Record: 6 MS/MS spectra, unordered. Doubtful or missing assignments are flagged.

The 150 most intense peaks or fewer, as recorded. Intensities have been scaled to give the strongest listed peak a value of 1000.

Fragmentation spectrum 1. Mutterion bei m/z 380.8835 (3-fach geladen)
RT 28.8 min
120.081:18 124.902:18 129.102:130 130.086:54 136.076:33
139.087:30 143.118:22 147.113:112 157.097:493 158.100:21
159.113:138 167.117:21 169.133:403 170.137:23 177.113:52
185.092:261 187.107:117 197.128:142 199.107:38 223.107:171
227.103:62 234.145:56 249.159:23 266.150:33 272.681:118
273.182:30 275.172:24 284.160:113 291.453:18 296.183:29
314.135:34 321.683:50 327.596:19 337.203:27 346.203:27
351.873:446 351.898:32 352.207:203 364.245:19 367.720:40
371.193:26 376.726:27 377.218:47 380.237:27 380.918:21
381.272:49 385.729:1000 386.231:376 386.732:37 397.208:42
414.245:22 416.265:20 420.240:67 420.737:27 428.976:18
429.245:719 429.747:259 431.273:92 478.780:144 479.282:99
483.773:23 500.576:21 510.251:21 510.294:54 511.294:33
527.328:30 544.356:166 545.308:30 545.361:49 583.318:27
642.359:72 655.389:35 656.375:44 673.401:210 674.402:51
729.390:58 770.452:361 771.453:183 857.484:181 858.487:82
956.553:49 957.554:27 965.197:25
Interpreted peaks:
385.729 y6^2+
429.245 y7^2+
157.097 a2
351.873 y9^3+
169.133 internal-PV-CO
386.231 y6^2+ isotope
770.452 y6
185.092 b2
429.747 y7^2+ isotope
673.401 y5
352.207 y9^3+ isotope
771.453 y6 isotope
857.484 y7
544.356 y4
478.780 y8^2+
197.128 internal-PV
159.113 internal-VS-CO
129.102 y1-H2O
272.681 y4^2+
187.107 internal-VS
284.160 b3
147.113 y1
479.282 y8^2+ isotope
431.273 y3
858.487 y7 isotope
420.240 y7-H2O^2+
227.103 internal-PE
130.086 y1-NH3
674.402 y5 isotope
545.361 y4 isotope
956.553 y8
377.218 y6-NH3^2+
656.375 y5-NH3
199.107 internal-PE-CO
386.732 y6^2+ 2nd isotope
655.389 y5-H2O
314.135 internal-SPE
266.150 b3-H2O
273.182 y4^2+ isotope
527.328 y4-NH3
957.554 y8 isotope
337.203 y5^2+
376.726 y6-H2O^2+
371.193 b4
275.172 y2
170.137 internal-PV-CO isotope
414.245 y3-NH3
158.100 a2 isotope
Candidate sequences:
1) SPVSPELRQK (prob. 99%)
Modified residues: none
Formula: C49H85N15O16
Precursor error: -1.1 ppm
Intensity explained: 86%
Cleavage: one end was not made by the enzyme

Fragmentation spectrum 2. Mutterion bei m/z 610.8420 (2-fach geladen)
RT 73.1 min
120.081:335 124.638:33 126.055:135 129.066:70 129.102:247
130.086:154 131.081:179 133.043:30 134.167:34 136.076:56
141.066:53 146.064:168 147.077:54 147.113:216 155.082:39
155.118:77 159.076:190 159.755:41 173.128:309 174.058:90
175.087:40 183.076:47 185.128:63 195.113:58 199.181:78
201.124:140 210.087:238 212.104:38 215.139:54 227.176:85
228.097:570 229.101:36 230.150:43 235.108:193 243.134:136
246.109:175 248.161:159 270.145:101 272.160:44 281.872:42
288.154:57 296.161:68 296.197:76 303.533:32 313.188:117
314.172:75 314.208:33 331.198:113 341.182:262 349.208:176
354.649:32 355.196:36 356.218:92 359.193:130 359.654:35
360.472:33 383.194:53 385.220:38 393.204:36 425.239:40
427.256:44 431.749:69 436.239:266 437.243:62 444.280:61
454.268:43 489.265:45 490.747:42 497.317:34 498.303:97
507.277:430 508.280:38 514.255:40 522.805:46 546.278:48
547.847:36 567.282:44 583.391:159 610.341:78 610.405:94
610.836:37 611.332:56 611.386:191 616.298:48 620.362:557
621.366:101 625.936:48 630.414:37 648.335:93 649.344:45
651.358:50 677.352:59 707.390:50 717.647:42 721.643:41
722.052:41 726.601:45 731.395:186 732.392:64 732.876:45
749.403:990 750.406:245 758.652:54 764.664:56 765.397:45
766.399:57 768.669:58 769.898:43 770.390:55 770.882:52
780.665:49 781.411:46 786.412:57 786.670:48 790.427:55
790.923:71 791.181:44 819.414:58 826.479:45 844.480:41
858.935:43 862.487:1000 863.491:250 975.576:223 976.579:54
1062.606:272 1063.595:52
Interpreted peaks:
862.487 y8
749.403 y7
228.097 b3-H2O
620.362 y6
507.277 y5
173.128 internal-SL-CO
1062.606 y10
436.239 y4
341.182 b4-H2O
863.491 y8 isotope
129.102 y1-H2O
750.406 y7 isotope
975.576 y9
147.113 y1
159.076 b2
731.395 y7-H2O
131.081 a2
349.208 y3
246.109 b3
248.161 y2
130.086 y1-NH3
201.124 internal-SL
243.134 internal-LE
359.193 b4
331.198 y3-H2O
270.145 internal-SSL-H2O
621.366 y6 isotope
356.218 internal-LLE
227.176 internal-LL
199.181 internal-LL-CO
296.197 internal-SLL-H2O
314.172 internal-ELA
431.749 y8^2+
296.161 internal-ELA-H2O
732.392 y7-H2O isotope
185.128 internal-LA
437.243 y4 isotope
288.154 internal-SSL
215.139 internal-LE-CO
976.579 y9 isotope
141.066 b2-H2O
522.805 y10-H2O^2+
489.265 y5-H2O
272.160 internal-LAS
427.256 internal-LELA
454.268 b5-H2O
230.150 y2-H2O
844.480 y8-H2O
508.280 y5 isotope
229.101 b3-H2O isotope
314.208 internal-SLL
Candidate sequences:
1) ASSLLELASTTK (prob. 99%)
Modified residues: none
Formula: C52H93N13O20
Precursor error: +2.8 ppm
Intensity explained: 65%
Cleavage: one end was not made by the enzyme

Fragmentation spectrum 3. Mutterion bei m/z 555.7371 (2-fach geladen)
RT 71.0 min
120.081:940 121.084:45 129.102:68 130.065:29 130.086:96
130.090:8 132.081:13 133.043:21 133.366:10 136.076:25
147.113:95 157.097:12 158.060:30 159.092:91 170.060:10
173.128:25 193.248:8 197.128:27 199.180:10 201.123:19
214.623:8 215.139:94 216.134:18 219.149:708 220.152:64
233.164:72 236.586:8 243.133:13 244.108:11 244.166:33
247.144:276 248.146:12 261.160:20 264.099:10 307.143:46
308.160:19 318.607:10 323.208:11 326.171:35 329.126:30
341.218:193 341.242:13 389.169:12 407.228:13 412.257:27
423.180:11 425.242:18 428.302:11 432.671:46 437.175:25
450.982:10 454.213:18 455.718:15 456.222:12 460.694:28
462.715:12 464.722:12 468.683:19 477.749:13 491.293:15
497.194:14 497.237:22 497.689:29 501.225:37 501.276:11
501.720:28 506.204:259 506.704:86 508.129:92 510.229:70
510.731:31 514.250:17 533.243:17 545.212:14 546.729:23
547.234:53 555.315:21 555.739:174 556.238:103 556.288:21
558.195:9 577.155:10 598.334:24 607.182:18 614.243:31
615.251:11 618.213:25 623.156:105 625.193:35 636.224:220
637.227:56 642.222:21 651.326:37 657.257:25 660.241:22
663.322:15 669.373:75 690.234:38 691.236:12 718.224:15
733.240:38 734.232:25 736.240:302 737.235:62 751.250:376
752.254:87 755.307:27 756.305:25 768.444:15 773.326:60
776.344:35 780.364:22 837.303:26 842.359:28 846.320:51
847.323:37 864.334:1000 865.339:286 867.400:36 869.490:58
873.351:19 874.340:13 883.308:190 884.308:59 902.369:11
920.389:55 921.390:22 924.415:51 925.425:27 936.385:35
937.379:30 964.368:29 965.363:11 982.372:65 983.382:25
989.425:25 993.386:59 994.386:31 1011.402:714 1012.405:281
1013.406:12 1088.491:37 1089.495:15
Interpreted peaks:
864.334 y6
120.081 immonium F
1011.402 y7
219.149 a2
751.250 y5
865.339 y6 isotope
1012.405 y7 isotope
247.144 b2
506.204 y7^2+
555.739 precursor^2+
556.238 precursor^2+ isotope
130.086 y1-NH3
147.113 y1
752.254 y5 isotope
506.704 y7^2+ isotope
233.164 internal-FL-CO
129.102 y1-H2O
220.152 a2 isotope
993.386 y7-H2O
846.320 y6-H2O
432.671 y6^2+
307.143 y2
121.084 immonium F isotope
733.240 y5-H2O
847.323 y6-H2O isotope
994.386 y7-H2O isotope
614.243 y4
497.689 y7-NH3^2+
964.368 b7
546.729 precursor-H2O^2+
497.237 b4
133.043 immonium C(cam)
261.160 internal-FL
454.213 y3
1013.406 y7 2nd isotope
248.146 b2 isotope
615.251 y4 isotope
965.363 b7 isotope
558.195 internal-FLD[Cation:Na]C[Carbamidomethyl]
Candidate sequences:
1) VFLDC[Carbamidomethyl]FC[Carbamidomethyl]K + a sodium ion in place of a proton (+21.982 Da) (site open) (prob. 90%)

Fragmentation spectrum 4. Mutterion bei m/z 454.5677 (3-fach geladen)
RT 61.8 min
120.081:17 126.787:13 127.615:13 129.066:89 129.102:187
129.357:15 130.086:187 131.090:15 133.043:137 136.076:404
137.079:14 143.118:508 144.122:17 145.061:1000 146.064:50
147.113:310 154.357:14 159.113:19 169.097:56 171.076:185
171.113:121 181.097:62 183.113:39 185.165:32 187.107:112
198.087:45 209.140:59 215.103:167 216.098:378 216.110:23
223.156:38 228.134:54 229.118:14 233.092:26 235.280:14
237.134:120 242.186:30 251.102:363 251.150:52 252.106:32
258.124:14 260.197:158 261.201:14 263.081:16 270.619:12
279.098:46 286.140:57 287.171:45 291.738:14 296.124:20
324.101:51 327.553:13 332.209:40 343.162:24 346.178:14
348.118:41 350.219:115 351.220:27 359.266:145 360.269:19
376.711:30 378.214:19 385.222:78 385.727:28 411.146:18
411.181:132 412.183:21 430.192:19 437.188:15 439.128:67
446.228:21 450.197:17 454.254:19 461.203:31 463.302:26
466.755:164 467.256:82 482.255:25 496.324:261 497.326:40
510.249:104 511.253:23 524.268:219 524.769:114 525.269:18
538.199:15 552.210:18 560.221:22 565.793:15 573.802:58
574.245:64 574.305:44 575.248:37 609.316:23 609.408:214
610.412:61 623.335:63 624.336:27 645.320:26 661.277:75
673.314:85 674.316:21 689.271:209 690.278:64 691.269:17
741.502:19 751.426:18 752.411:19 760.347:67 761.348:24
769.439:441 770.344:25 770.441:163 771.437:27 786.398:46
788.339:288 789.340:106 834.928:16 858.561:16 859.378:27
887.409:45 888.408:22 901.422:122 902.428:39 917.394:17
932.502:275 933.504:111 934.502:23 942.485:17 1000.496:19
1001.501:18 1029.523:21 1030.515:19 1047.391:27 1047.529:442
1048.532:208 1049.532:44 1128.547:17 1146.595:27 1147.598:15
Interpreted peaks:
145.061 b2
143.118 internal-AV-CO
1047.529 y8
769.439 y6
136.076 immonium Y
216.098 b3
251.102 internal-DY-CO
147.113 y1
932.502 y7
496.324 y4
524.268 y8^2+
609.408 y5
1048.532 y8 isotope
130.086 y1-NH3
129.102 y1-H2O
215.103 internal-VD
466.755 y7^2+
770.441 y6 isotope
260.197 y2
359.266 y3
133.043 immonium C(cam)
411.181 internal-C[Carbamidomethyl]LH
171.113 internal-AV
237.134 internal-HV
350.219 internal-LHV
524.769 y8^2+ isotope
187.107 internal-VD-CO
933.504 y7 isotope
510.249 internal-C[Carbamidomethyl]LHV
129.066 internal-GA
467.256 y7^2+ isotope
385.222 y6^2+
439.128 internal-DYC[Carbamidomethyl]
574.245 internal-YC[Carbamidomethyl]LH
610.412 y5 isotope
209.140 internal-HV-CO
573.802 y9^2+
286.140 internal-AVD
228.134 internal-GAV
251.150 internal-LH
324.101 internal-YC[Carbamidomethyl]
146.064 b2 isotope
279.098 internal-DY
198.087 b3-H2O
574.305 y9^2+ isotope
1049.532 y8 2nd isotope
497.326 y4 isotope
223.156 internal-LH-CO
575.248 internal-YC[Carbamidomethyl]LH isotope
252.106 internal-DY-CO isotope
242.186 y2-H2O
376.711 y6-NH3^2+
385.727 y6^2+ isotope
1146.595 y9
351.220 internal-LHV isotope
771.437 y6 2nd isotope
463.302 internal-LHVL
343.162 internal-GAVD
934.502 y7 2nd isotope
609.316 y10^2+
511.253 internal-C[Carbamidomethyl]LHV isotope
412.183 internal-C[Carbamidomethyl]LH isotope
1029.523 y8-H2O
360.269 y3 isotope
752.411 y6-NH3
430.192 b5
525.269 y8^2+ 2nd isotope
552.210 internal-DYC[Carbamidomethyl]L
144.122 internal-AV-CO isotope
538.199 internal-VDYC[Carbamidomethyl]
437.188 internal-YC[Carbamidomethyl]L
131.090 y1-NH3 isotope
1147.598 y9 isotope
261.201 y2 isotope
137.079 immonium Y isotope
Candidate sequences:
1) SGAVDYC[Carbamidomethyl]LHVLK (prob. 99%)
Modified residues: carbamidomethylation on C7
Formula: C60H96N16O18S
Precursor error: +0.3 ppm
Intensity explained: 78%
Cleavage: one end was not made by the enzyme

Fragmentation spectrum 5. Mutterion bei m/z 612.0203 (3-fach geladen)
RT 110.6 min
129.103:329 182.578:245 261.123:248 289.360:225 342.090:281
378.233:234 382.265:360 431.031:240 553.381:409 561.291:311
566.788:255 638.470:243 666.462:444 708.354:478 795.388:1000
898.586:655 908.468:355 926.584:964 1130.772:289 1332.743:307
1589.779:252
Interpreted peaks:
795.388 y7
926.584 b8
898.586 a8
708.354 y6
666.462 b6
553.381 b5
382.265 b7^2+
908.468 y8
129.103 y1-H2O
561.291 y5
261.123 internal-PY
638.470 a6
Candidate sequences:
1) GLLRIIPYLSFGEVEK (prob. 90%)
Modified residues: none
Formula: C87H140N20O23
Precursor error: -0.5 ppm
Intensity explained: 71%
Cleavage: one end was not made by the enzyme

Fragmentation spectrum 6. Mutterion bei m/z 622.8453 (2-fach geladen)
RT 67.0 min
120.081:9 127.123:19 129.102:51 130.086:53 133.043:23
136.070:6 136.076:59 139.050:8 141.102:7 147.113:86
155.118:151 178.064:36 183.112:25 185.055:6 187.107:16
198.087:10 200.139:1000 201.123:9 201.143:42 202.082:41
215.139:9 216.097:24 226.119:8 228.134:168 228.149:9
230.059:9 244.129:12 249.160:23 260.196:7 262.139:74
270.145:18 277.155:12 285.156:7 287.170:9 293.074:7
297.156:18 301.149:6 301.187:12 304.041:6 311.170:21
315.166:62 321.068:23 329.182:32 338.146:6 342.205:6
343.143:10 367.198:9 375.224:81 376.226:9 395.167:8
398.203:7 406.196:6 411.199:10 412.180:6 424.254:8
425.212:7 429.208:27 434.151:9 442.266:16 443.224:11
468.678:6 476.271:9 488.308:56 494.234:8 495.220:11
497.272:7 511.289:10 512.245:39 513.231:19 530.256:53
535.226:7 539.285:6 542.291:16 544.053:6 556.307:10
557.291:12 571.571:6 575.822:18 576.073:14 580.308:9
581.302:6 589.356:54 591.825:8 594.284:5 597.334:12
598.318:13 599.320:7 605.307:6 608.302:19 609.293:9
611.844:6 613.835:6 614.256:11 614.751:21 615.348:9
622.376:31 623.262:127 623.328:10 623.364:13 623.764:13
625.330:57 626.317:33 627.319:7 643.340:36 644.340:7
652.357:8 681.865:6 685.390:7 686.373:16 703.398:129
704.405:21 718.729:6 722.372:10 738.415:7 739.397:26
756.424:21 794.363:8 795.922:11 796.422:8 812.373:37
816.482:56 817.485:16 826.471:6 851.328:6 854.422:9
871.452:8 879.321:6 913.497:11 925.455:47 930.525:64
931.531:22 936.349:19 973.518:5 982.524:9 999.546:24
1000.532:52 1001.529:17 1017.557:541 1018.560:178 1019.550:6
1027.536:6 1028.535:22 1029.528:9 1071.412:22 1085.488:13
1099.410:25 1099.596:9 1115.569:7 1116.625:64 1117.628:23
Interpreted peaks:
200.139 a2
1017.557 y9
1018.560 y9 isotope
228.134 b2
703.398 y6
147.113 y1
375.224 y3
262.139 y2
1116.625 y10
930.525 y8
315.166 b3
488.308 y4
816.482 y7
589.356 y5
130.086 y1-NH3
1000.532 y9-NH3
129.102 y1-H2O
201.143 a2 isotope
202.082 internal-SN
329.182 internal-INT
429.208 b4
216.097 internal-NT
999.546 y9-H2O
1117.628 y10 isotope
931.531 y8 isotope
311.170 internal-INT-H2O
704.405 y6 isotope
297.156 b3-H2O
1001.529 y9-NH3 isotope
542.291 b5
187.107 internal-VS
442.266 internal-INTL
686.373 y6-NH3
817.485 y7 isotope
244.129 y2-H2O
443.224 internal-NINT
913.497 y8-NH3
411.199 b4-H2O
198.087 internal-NT-H2O
215.139 internal-TL
287.170 a3
376.226 y3 isotope
1099.596 y10-NH3
685.390 y6-H2O
342.205 internal-LLD
412.180 b4-NH3
301.149 internal-VSN
613.835 precursor-H2O^2+
Candidate sequences:
1) [Carbamidomethyl]-AVSNINTLLDK (prob. 80%)

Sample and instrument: Digestion: trypsin. MS instrument: Orbitrap Exploris 480 | fragmentation: HCD.